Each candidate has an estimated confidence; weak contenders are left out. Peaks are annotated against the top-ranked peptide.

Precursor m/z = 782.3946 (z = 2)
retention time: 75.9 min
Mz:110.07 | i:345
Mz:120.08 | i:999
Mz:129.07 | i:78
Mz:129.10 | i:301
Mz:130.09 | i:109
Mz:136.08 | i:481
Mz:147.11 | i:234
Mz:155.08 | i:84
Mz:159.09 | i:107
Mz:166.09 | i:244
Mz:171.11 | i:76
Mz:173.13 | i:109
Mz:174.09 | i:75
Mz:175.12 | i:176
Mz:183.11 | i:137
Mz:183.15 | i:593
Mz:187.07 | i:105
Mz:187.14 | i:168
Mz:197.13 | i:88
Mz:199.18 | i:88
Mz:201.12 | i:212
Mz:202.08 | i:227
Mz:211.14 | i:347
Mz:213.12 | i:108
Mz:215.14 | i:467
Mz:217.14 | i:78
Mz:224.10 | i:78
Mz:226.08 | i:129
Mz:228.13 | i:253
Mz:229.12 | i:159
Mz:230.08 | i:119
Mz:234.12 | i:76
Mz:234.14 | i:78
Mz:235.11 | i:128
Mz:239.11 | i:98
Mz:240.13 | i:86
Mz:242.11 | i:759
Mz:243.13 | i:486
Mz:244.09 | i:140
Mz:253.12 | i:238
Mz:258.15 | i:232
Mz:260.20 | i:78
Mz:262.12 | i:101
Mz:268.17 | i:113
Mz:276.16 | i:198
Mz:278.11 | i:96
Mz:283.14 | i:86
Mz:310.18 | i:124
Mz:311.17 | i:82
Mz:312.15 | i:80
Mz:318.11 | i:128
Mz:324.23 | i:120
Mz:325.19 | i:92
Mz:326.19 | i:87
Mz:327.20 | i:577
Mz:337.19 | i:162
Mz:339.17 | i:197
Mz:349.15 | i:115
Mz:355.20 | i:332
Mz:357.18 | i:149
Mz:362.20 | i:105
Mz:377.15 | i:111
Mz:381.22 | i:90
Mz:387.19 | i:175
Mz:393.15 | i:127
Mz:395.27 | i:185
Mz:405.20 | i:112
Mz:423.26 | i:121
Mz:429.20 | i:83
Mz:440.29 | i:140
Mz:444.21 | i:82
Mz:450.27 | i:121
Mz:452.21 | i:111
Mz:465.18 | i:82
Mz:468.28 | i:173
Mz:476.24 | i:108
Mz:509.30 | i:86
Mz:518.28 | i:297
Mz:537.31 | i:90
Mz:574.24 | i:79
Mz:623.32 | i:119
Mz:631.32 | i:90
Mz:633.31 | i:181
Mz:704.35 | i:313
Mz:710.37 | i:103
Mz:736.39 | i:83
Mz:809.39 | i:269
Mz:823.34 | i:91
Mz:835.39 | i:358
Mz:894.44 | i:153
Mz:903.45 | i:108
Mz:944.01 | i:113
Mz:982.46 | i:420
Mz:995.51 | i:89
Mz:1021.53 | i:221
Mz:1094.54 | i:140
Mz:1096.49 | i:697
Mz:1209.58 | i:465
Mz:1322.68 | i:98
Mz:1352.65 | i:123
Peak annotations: 147.11 y1; 276.16 y2; 405.20 y3; 518.28 y4; 633.31 y5; 704.35 y6; 835.39 y7; 982.46 y8; 1096.49 y9; 1209.58 y10; 1322.68 y11; 710.37 y12^2; 242.11 b3; 355.20 b4; 468.28 b5; 129.10 y1-H2O; 130.09 y1-NH3; 258.15 y2-H2O; 387.19 y3-H2O; 224.10 b3-H2O; 337.19 b4-H2O; 450.27 b5-H2O; 327.20 a4; 440.29 a5; 268.17 internal-GPL; 318.11 internal-MAD; 324.23 internal-PLL; 429.20 internal-ADLE; 465.18 internal-FMAD; 120.08 imm F
Putative peptide: SGPLLNFMADLEEK [secure]
Molecular formula: C69H110N16O23S; Theoretical neutral mass: 1562.7650 Da; Error: +6.1 ppm; Share of listed intensity explained: 44%; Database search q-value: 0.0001

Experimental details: The digest was prepared with trypsin. Fragmentation was done with HCD.